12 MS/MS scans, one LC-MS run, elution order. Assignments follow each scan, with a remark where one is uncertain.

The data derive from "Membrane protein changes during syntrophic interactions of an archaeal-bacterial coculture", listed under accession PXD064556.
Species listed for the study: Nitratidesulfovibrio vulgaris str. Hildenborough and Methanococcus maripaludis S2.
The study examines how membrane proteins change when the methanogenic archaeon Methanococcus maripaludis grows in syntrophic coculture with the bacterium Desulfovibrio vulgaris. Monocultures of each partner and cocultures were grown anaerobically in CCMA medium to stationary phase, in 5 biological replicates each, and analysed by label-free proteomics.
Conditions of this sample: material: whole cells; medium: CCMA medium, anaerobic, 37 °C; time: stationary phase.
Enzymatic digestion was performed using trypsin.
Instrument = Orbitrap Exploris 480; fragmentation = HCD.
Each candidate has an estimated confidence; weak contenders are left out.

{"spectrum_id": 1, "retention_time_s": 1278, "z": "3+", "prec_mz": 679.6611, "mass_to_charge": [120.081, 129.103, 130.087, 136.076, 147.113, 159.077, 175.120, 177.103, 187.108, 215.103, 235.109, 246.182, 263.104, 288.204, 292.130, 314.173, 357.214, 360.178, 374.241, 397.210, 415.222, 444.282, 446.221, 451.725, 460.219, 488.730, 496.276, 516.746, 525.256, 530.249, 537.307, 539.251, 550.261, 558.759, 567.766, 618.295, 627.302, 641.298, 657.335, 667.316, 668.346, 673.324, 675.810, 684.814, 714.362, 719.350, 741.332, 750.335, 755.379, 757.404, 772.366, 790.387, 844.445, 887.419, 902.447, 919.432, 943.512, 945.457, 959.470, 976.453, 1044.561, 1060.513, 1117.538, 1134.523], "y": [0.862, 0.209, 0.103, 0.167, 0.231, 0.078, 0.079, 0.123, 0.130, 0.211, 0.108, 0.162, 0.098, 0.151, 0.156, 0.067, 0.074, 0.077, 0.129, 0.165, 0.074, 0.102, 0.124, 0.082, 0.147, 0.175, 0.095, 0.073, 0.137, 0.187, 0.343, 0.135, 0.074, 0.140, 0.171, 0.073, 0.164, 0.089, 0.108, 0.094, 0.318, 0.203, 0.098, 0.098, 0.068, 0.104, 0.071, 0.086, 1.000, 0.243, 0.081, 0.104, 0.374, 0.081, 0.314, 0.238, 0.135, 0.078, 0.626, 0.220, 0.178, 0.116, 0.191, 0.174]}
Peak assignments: y1 +K 147.113, y2 +V 246.182, y3 +Q 374.241, y4 +Y 537.307, y5 +M 668.346, y6 +S 755.379, y7 +F 902.447, y7²⁺ 451.725, y8 +G 959.470, y9 +T 1060.513, y10 +G 1117.538, b2 +FD 263.104, b6 719.350, b6²⁺ 360.178, b7 +A 790.387, b8 +E 919.432, b8²⁺ 460.219, b9 +G 976.453, b9²⁺ 488.730, b10²⁺ +T 539.251, b11 +G 1134.523, b11²⁺ 567.766, b12²⁺ +F 641.298, b13²⁺ +S 684.814, b14²⁺ +M 750.335, y1-H2O 129.103, y1-NH3 130.087, y3-NH3 357.214, b10-H2O²⁺ 530.249, b11-H2O²⁺ 558.759, b13-H2O²⁺ 675.810, b14-H2O²⁺ 741.332, a2 235.109, precursor-H2O³⁺ 673.324, int. GT 159.077, int. YQ 292.130, F immonium 120.081, Y immonium 136.076
Call: FDKRGDAEGTGFSMYQVK isolated at M+1
Conf.: 99%
Chemical formula: C89H134N24O29S
Residues the ladder does not order: F1-D2, K3-D6

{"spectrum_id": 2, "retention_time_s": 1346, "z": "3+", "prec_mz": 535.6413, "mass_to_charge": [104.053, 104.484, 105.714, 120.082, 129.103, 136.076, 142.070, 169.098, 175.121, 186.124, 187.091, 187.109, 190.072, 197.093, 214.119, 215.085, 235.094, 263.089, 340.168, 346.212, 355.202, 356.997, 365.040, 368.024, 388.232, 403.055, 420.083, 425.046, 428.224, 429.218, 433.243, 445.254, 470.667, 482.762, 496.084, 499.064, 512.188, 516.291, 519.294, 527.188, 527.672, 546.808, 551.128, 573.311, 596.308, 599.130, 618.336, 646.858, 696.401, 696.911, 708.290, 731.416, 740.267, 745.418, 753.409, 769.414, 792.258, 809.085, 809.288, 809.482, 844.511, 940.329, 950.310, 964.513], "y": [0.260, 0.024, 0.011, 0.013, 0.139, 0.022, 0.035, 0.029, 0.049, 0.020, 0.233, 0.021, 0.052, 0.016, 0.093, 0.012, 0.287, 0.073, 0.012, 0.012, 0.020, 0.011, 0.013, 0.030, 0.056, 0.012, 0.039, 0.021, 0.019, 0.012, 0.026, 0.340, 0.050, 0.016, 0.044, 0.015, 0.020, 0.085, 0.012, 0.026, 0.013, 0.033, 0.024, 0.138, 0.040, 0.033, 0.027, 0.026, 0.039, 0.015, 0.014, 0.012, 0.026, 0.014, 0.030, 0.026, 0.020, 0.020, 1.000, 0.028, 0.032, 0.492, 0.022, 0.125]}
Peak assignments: y3 +QAK 346.212, y4 +S 433.243, y5 +Y 596.308, y6²⁺ +L 355.202, y9 +PSA 964.513, y9²⁺ 482.762, y10²⁺ +K 546.808, y12²⁺ +SI 646.858, y13²⁺ +V 696.401, y14²⁺ +N 753.409, b2 +VN 214.119, y1-H2O 129.103, b2-NH3 197.093, a2 186.124, Y immonium 136.076
Call: VNVSIKPSALYSQAK
Conf.: 90%
Chemical formula: C72H121N19O22
Residues the ladder does not order: S4-I5, P7-A9, Q13-K15

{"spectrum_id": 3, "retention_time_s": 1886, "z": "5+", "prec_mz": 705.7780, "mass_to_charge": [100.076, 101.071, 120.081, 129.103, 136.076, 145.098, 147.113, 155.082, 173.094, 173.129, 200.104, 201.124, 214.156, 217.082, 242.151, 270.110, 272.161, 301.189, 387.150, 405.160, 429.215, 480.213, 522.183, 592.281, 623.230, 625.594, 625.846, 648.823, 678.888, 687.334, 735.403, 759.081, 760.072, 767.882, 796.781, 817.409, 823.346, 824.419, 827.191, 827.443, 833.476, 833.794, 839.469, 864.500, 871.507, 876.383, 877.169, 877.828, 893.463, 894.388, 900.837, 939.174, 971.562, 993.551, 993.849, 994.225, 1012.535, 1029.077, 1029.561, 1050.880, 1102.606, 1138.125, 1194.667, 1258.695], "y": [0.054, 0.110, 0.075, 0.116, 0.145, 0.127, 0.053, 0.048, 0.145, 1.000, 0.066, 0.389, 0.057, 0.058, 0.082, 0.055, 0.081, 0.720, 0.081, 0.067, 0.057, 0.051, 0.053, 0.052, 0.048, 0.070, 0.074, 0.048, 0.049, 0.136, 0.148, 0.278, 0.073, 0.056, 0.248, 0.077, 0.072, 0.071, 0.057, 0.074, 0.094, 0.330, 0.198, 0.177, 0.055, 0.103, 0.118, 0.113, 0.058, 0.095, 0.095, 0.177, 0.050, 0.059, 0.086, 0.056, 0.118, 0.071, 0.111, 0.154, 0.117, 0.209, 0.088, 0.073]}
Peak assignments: y1 +K 147.113, y8 864.500, y12²⁺ 678.888, y15²⁺ +KEK 871.507, y17²⁺ +EA 971.562, y18²⁺ +D 1029.077, y19²⁺ +F 1102.606, y19³⁺ 735.403, y20²⁺ +A 1138.125, y20³⁺ 759.081, y21²⁺ +I 1194.667, y21³⁺ 796.781, y22²⁺ +Q 1258.695, y22³⁺ 839.469, y23³⁺ +I 877.169, y24³⁺ +A 900.837, y25³⁺ +D 939.174, y26³⁺ +Y 993.551, y27³⁺ +G 1012.535, y28³⁺ +D 1050.880, b2 +TV 201.124, b3 +A 272.161, b8 823.346, b9 +A 894.388, y1-H2O 129.103, b9-H2O 876.383, a2 173.129, int. AT-CO 145.098, int. AT-H2O 155.082, int. AT 173.094, int. IQ-CO 214.156, int. TD 217.082, int. IQ 242.151, Q immonium 101.071, F immonium 120.081, Y immonium 136.076
Call: TVATDGYDAIQIAFDEAKEKHLNKPEIGHLAK isolated at M+2
Conf.: 99%
Chemical formula: C157H248N42O50
Residues the ladder does not order: T1-V2, E16-A17, K18-K20, H21-K24, P25-A31

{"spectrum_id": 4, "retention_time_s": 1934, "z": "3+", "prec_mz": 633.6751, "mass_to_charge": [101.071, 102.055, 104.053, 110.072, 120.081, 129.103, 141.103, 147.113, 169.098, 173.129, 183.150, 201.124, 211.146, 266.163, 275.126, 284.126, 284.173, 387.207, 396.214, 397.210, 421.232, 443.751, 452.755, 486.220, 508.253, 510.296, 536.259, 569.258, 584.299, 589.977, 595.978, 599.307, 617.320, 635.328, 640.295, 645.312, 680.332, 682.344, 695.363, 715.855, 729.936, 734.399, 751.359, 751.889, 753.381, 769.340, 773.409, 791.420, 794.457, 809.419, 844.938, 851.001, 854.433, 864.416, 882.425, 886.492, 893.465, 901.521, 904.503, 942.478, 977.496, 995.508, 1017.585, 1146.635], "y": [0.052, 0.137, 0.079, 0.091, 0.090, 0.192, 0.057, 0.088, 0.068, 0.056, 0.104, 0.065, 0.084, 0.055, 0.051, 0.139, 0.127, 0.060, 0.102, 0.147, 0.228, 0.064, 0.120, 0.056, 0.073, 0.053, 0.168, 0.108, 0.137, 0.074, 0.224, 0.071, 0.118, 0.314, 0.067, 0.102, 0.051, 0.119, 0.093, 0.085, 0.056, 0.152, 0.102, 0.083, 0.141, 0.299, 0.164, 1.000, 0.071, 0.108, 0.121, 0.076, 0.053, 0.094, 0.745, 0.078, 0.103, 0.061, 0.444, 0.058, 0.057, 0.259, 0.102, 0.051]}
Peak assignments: y1 +K 147.113, y2 +H 284.173, y3 +H 421.232, y4 +D 536.259, y5 +V 635.328, y6 +V 734.399, y7 +G 791.420, y7²⁺ 396.214, y8 +L 904.503, y8²⁺ 452.755, y9 +I 1017.585, y10 +E 1146.635, y13²⁺ +GDA 695.363, y15²⁺ +DL 809.419, y16²⁺ +A 844.938, y17²⁺ +P 893.465, y17³⁺ 595.978, b2 +LP 211.146, b4 +AD 397.210, b5 +L 510.296, b7 +GD 682.344, b8 +A 753.381, b9 +E 882.425, b10 +I 995.508, y1-H2O 129.103, y2-H2O 266.163, y5-H2O 617.320, y7-H2O 773.409, y7-H2O²⁺ 387.207, y8-H2O 886.492, y8-H2O²⁺ 443.751, b9-H2O 864.416, b10-H2O 977.496, a2 183.150, a9 854.433, int. PA-CO 141.103, int. PA 169.098, int. HH 275.126, int. PAD 284.126, int. PADLGD 569.258, E immonium 102.055, H immonium 110.072
Call: LPADLGDAEILGVVDHHK
Conf.: 99%
Chemical formula: C84H135N23O27
Residues the ladder does not order: G6-D7

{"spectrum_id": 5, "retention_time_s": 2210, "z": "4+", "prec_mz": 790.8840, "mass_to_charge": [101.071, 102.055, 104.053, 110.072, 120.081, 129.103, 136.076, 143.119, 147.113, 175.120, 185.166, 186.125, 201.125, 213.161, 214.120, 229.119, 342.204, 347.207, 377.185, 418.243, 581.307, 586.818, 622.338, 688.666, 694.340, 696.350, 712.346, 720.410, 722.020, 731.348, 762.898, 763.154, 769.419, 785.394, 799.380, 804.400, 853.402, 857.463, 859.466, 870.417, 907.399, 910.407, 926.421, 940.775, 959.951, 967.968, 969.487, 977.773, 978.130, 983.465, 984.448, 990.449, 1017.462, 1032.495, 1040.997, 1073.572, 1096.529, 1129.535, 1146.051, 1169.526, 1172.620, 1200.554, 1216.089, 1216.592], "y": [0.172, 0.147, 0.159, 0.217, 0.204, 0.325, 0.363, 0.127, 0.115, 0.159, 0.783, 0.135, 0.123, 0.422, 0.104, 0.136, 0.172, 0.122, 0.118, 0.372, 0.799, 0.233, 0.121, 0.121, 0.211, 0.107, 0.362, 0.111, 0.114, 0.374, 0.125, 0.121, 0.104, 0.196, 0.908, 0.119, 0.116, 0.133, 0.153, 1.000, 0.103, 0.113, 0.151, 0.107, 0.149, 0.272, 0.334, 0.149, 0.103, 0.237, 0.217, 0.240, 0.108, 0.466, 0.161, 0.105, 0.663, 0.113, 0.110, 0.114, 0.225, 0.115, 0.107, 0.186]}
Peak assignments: y1 +R 175.120, y3 +AT 347.207, y4 +A 418.243, y5 +Y 581.307, y6 +M 712.346, y7 +S 799.380, y8 +A 870.417, y9 +V 969.487, y25³⁺ 983.465, b2 +LV 213.161, b3 +E 342.204, b13²⁺ 804.400, b16²⁺ +PTE 967.968, b17²⁺ +E 1032.495, b18²⁺ +Q 1096.529, b19²⁺ +V 1146.051, y6-H2O 694.340, y8-NH3 853.402, b21-H2O²⁺ 1216.089, b21-NH3²⁺ 1216.592, a2 185.166, int. VE-CO 201.125, int. VE 229.119, Q immonium 101.071, E immonium 102.055, M immonium 104.053, Y immonium 136.076
Call: LVELLKQPQYEPMPTEEQVASMYAATR and a calcium ion in place of two protons (+37.947 Da), position not fixed by the fragments
Conf.: 90%

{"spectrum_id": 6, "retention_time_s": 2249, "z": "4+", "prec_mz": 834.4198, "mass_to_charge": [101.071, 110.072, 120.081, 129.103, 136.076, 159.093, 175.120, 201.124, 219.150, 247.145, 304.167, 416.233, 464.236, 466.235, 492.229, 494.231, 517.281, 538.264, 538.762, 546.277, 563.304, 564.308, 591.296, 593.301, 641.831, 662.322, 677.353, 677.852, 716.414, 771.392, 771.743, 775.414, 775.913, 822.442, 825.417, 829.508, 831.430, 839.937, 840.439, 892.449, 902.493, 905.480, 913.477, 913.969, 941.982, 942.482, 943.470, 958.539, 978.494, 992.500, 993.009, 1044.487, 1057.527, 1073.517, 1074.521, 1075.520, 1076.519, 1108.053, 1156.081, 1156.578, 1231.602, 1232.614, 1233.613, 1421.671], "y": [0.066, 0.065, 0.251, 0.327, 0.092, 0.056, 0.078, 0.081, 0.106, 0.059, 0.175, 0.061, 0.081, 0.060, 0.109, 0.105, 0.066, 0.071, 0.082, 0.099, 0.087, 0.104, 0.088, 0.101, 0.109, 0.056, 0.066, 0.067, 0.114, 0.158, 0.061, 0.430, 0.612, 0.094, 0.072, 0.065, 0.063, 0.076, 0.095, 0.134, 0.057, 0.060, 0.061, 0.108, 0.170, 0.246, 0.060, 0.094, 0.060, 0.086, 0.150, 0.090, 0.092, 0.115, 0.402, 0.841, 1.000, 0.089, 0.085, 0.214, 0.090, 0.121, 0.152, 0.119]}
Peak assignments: y1 +R 175.120, y2 +E 304.167, y9²⁺ 593.301, y10²⁺ +P 641.831, y11²⁺ +A 677.353, y13²⁺ +PV 775.414, y13³⁺ 517.281, y14²⁺ +E 839.937, y15²⁺ +F 913.477, y16²⁺ +G 941.982, y17²⁺ +T 992.500, y20²⁺ +PTE 1156.081, y14-NH3²⁺ 831.430, F immonium 120.081, Y immonium 136.076, y11²⁺ iso1 677.852, y13²⁺ iso1 775.913, y14²⁺ iso1 840.439, y16²⁺ iso1 942.482, y17²⁺ iso1 993.009, y20²⁺ iso1 1156.578
Call: ASQ(+0.98)DLFLFTPTETGFEPVAPGTFKERYER
Conf.: 55%
Alternative assignments: ASQDLFLFTPTETGFEPVAPGTFKERYER isolated at M+1 35%
The 1 Da shift has two readings: isotope or deamidation.

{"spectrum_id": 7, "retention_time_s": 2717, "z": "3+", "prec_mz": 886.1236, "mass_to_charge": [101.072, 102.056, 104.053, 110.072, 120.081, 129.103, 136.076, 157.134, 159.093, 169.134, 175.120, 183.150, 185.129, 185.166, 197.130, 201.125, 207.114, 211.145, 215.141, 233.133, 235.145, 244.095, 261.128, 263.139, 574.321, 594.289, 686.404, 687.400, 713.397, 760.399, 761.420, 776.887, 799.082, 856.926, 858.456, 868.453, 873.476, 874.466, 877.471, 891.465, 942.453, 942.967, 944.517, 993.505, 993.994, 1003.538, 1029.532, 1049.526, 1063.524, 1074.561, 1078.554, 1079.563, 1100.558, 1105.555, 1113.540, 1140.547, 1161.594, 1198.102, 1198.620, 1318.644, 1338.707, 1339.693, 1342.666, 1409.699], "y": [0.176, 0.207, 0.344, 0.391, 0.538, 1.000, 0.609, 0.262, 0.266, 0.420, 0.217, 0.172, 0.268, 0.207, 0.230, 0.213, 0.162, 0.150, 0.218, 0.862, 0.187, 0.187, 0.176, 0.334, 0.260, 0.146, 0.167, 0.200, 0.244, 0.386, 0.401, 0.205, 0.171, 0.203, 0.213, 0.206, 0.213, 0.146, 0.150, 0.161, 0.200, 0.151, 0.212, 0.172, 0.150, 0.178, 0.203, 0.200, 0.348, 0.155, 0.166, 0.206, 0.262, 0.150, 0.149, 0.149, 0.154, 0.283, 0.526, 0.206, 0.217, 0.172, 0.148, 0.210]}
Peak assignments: y10 1078.554, y12 +FI 1338.707, y19²⁺ 1049.526, y22²⁺ +PVT 1198.102, y22³⁺ 799.082, b2 +M(+15.99)I 261.128, y1-H2O 129.103, b2-CH4SO 197.130, a2 233.133, E immonium 102.056, M immonium 104.053, F immonium 120.081, y10 iso1 1079.563
Call: M(+15.99)IPVTISEEAMVFINEKISDTGSK isolated at M+1
Conf.: 35%

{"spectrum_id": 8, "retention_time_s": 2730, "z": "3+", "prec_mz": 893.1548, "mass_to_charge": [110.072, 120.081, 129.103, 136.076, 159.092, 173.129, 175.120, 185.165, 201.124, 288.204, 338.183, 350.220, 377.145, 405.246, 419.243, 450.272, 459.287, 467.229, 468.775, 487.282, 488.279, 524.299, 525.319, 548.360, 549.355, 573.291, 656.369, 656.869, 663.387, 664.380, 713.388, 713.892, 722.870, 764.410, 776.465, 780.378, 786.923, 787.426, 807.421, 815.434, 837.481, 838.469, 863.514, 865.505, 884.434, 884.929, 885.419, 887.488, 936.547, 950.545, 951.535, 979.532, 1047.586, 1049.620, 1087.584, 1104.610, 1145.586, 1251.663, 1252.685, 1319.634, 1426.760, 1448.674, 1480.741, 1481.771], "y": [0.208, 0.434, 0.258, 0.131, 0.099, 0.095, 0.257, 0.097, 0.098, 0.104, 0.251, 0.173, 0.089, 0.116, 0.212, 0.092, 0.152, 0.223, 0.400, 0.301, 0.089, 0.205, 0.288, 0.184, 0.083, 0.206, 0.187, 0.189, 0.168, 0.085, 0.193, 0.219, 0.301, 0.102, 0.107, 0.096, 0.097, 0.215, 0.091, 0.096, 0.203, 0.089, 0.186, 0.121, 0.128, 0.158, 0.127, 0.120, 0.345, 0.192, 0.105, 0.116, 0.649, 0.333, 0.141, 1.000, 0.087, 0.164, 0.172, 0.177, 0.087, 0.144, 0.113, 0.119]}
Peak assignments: y1 +R 175.120, y2 +L 288.204, y4 +FI 548.360, y5 +D 663.387, y6 +L 776.465, y7 +S 863.514, y8 +S 950.545, y9 +P 1047.586, y9²⁺ 524.299, y10 +G 1104.610, y11 +F 1251.663, y13 +DN 1480.741, b3 +VLH 350.220, b4 +H 487.282, b8 837.481, b8²⁺ 419.243, b9 +V 936.547, b9²⁺ 468.775, b10 +L 1049.620, b10²⁺ 525.319, b12²⁺ +FD 656.369, b13²⁺ +N 713.388, b14²⁺ +F 786.923, b15²⁺ +G 815.434, y10-NH3 1087.584, a2 185.165, a4 459.287, int. SL-CO 173.129, int. SL 201.124, int. FDN 377.145, int. PGPVV 450.272, H immonium 110.072, F immonium 120.081, b12²⁺ iso1 656.869, b13²⁺ iso1 713.892, b14²⁺ iso1 787.426
Call: VLHHPGPVVLFDNFGPSSLDFILR isolated at M+1
Conf.: 99%
Chemical formula: C127H190N32O32
Residues the ladder does not order: V1-H3, P5-V8, F21-I22

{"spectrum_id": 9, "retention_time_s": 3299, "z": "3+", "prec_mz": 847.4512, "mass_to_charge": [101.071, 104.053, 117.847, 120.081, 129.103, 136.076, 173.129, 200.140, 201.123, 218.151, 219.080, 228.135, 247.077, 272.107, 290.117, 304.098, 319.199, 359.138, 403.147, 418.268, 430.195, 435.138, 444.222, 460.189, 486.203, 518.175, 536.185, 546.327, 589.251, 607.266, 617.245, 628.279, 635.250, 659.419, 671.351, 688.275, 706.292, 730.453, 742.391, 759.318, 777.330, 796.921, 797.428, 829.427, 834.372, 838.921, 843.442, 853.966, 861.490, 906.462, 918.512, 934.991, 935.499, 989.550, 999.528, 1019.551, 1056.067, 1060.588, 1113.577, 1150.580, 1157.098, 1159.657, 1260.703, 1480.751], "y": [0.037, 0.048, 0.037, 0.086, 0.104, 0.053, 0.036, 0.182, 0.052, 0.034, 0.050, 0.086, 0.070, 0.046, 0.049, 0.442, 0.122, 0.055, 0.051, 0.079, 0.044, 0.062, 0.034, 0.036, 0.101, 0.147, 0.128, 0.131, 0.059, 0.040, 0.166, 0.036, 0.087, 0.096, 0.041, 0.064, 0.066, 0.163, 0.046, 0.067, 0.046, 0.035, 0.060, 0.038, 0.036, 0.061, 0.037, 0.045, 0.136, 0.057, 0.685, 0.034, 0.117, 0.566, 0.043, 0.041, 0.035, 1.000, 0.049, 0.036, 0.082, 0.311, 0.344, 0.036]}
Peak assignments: y8 906.462, y9 +L 1019.551, y10 +M 1150.580, y14²⁺ 796.921, y16²⁺ +YI 934.991, y17²⁺ +Q(+0.98) 999.528, y18²⁺ +L 1056.067, y19²⁺ +D 1113.577, y20²⁺ +S 1157.098, b2 +NL 228.135, b4 +SD 430.195, a2 200.140, Q immonium 101.071, M immonium 104.053, Y immonium 136.076, y14²⁺ iso1 797.428
Call: NLSDLQ(+0.98)YILTDLMLSAKTQESR
Conf.: 60%
Alternative assignments: NLSDLQYILTDLMLSAKTQESR isolated at M+1 5%
The 1 Da shift has two readings: isotope or deamidation.

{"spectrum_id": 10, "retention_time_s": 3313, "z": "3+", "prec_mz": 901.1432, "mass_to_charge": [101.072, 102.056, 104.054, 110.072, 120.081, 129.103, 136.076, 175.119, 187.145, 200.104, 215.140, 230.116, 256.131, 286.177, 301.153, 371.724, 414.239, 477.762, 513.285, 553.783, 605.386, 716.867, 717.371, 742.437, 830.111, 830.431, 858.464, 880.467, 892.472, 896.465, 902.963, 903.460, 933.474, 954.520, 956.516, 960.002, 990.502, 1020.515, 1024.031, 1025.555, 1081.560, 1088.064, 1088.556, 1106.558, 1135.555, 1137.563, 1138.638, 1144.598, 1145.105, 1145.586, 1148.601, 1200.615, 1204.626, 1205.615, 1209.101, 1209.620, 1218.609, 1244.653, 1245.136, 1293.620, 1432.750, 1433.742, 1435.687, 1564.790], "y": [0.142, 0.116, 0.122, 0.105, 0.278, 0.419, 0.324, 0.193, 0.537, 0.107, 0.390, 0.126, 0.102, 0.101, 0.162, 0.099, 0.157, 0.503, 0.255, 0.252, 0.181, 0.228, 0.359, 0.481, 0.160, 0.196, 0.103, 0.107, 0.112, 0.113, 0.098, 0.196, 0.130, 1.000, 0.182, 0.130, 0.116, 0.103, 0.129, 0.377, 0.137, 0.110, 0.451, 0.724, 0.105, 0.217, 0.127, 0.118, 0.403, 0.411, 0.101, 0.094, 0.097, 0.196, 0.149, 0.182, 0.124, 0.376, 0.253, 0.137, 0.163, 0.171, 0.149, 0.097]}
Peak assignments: y1 +R 175.119, y5 605.386, y6 +H 742.437, y6²⁺ 371.724, y8²⁺ +PD 477.762, y9 +A 1025.555, y9²⁺ 513.285, y10 +L 1138.638, y16²⁺ 902.963, y19²⁺ +EQL 1088.064, y20²⁺ +I 1144.598, b2 +TL 215.140, b3 +A 286.177, b4 +Q 414.239, b9 954.520, b11 +LD(+21.98) 1204.626, b13 +ID 1432.750, b8-NH3 880.467, a2 187.145, Q immonium 101.072, E immonium 102.056, M immonium 104.054, H immonium 110.072, F immonium 120.081, y16²⁺ iso1 903.460, b13 iso1 1433.742
Call: TLAQIEQLGLDIDMLAPDHGLIFR with a sodium ion in place of a proton (+21.982 Da) (unlocalised)
Conf.: 90%

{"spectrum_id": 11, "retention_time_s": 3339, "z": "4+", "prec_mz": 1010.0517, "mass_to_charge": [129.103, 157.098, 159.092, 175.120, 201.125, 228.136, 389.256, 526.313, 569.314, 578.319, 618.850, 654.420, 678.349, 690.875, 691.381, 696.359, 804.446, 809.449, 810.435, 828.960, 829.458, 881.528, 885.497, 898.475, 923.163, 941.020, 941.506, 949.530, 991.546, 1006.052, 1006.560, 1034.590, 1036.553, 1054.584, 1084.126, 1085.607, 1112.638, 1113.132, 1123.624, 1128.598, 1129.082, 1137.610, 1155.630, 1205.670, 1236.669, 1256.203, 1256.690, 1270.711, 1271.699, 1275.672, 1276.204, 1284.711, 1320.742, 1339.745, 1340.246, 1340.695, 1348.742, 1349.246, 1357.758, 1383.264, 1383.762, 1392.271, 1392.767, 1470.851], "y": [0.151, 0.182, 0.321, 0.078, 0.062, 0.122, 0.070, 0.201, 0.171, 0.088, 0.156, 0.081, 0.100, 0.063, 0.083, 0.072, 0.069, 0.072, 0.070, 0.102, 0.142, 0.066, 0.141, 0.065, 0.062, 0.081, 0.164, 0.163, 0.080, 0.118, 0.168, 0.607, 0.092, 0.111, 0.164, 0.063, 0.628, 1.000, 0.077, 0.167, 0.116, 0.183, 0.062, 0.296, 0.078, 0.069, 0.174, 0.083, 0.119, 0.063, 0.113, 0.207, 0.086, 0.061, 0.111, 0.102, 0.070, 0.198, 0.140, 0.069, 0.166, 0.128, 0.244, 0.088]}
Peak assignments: y1 +R 175.120, y3 +TL 389.256, y4 +H 526.313, y5 +K 654.420, y7 +NL 881.528, y10 +FIE 1270.711, y11 +S 1357.758, y12 +I 1470.851, y14²⁺ +AD 828.960, y15²⁺ +L 885.497, y16²⁺ +Q 949.530, y17²⁺ +L 1006.052, y18²⁺ +G 1034.590, y19²⁺ +V 1084.126, y20²⁺ +G 1112.638, y21²⁺ +W 1205.670, y22²⁺ +T 1256.203, y23²⁺ +G 1284.711, y25²⁺ +GA 1348.742, y26²⁺ +S 1392.271, b2 +VG 157.098, b3 +A 228.136, b10 941.506, b11 +L 1054.584, b12 +T 1155.630, y11-H2O 1339.745, y16-NH3²⁺ 941.020, y23-NH3²⁺ 1276.204, y25-NH3²⁺ 1340.246, y26-H2O²⁺ 1383.264, y26-NH3²⁺ 1383.762, b11-H2O 1036.553, b12-H2O 1137.610, b13-H2O 1236.669, a2 129.103, int. SL 201.125, W immonium 159.092, y14²⁺ iso1 829.458, y17²⁺ iso1 1006.560, y20²⁺ iso1 1113.132, y25²⁺ iso1 1349.246, y26²⁺ iso1 1392.767
Call: VGAP(+15.99)IATDSLLTVSGAGTWGVGLQLADISFIENLKHTLR
Conf.: 65%

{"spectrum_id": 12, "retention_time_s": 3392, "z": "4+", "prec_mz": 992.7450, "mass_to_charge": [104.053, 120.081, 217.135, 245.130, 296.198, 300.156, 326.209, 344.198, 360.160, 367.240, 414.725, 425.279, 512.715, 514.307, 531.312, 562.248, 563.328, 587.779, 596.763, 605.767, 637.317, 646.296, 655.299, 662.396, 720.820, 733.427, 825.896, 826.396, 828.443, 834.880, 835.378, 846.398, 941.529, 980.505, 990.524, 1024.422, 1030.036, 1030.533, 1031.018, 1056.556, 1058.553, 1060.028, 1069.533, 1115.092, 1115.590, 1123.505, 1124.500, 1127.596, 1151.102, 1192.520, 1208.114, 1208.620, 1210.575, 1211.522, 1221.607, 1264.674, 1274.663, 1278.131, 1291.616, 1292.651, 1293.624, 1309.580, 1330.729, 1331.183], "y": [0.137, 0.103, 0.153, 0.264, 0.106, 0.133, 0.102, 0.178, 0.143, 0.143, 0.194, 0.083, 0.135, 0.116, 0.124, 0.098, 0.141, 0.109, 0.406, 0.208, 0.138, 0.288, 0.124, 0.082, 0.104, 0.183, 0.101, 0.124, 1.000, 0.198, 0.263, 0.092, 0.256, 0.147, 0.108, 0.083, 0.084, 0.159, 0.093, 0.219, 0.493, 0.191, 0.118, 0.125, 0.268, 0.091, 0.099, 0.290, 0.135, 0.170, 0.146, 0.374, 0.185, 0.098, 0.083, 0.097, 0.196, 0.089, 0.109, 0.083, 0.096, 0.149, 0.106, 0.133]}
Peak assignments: y4 531.312, y7 +PAE 828.443, y7²⁺ 414.725, y8 +I 941.529, y9 +D 1056.556, y10 +A 1127.596, y11 +F 1274.663, y17²⁺ 980.505, y18²⁺ +V 1030.036, y19²⁺ +G 1058.553, y20²⁺ +I 1115.092, y22²⁺ +DA 1208.114, y23²⁺ +L 1264.674, b2 +PF 245.130, b3 +V 344.198, b11-H2O²⁺ 587.779, b12-H2O²⁺ 637.317, a2 217.135, int. LDA 300.156, M immonium 104.053, F immonium 120.081, y18²⁺ iso1 1030.533, y20²⁺ iso1 1115.590, y22²⁺ iso1 1208.620
Call: PFVPHSPEDVSVM(+15.99)LDAIGVNTIEDLFADIPAEMRPK isolated at M+2
Conf.: 50%
Alternative assignments: PFVPH(+15.99)SPEDVSVMLDAIGVNTIEDLFADIPAEMRPK isolated at M+2 25%; PFVPHSP(+15.99)EDVSVMLDAIGVNTIEDLFADIPAEMRPK isolated at M+2 5%; PFVP(+15.99)HSPEDVSVMLDAIGVNTIEDLFADIPAEMRPK isolated at M+2 5%
Localization is not certain.